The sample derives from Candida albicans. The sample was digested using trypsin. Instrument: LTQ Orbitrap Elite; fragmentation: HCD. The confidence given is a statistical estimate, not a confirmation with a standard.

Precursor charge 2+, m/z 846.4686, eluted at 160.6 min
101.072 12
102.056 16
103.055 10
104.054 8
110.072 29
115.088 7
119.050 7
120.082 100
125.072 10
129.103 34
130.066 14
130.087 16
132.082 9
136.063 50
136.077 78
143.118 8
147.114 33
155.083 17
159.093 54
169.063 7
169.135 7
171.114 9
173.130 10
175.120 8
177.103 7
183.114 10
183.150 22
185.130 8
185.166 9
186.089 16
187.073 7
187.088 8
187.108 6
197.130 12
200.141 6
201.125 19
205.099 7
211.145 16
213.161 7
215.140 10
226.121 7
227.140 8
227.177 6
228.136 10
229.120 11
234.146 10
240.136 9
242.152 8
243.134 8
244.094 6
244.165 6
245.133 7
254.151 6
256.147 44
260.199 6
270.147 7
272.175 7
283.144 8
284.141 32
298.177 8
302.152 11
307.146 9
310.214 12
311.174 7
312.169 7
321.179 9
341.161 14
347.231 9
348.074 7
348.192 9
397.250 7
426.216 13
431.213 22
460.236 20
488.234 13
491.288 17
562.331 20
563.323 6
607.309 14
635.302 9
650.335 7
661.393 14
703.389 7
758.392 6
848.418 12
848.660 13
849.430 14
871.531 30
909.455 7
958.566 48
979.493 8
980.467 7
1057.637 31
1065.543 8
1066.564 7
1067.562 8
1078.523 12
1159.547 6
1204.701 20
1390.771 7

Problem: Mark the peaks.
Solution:
147.11 y1
234.15 y2
321.18 y3
491.29 y5
661.39 y7
871.53 y9
958.57 y10
1057.64 y11
1204.70 y12
1390.77 y13
205.10 b2
302.15 b3
488.23 b4
635.30 b5
129.10 y1-18
130.09 y1-17
187.09 b2-18
284.14 b3-18
177.10 a2
460.24 a4
607.31 a5
228.14 int(VAG)
242.15 int(AGL)
298.18 int(SPI)
310.21 int(PIV)
341.16 int(GPW)
397.25 int(VSPI)
431.21 int(PWF)
120.08 Imm-F
159.09 Imm-W

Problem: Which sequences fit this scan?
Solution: FGPWFVSPIVAGLSSK
Probability: 99%
Close rivals: none close

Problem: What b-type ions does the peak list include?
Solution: b2, b3, b4 and b5.

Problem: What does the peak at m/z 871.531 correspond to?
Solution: m/z 871.531: y9, the last 9 residues (PIVAGLSSK), charge 1+.

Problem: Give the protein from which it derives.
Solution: Proteasome subunit beta (PUP3, A0A1D8PRB6), residues 101 to 116.

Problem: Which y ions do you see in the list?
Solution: y1, y2, y3, y5, y7, y9, y10, y11, y12 and y13.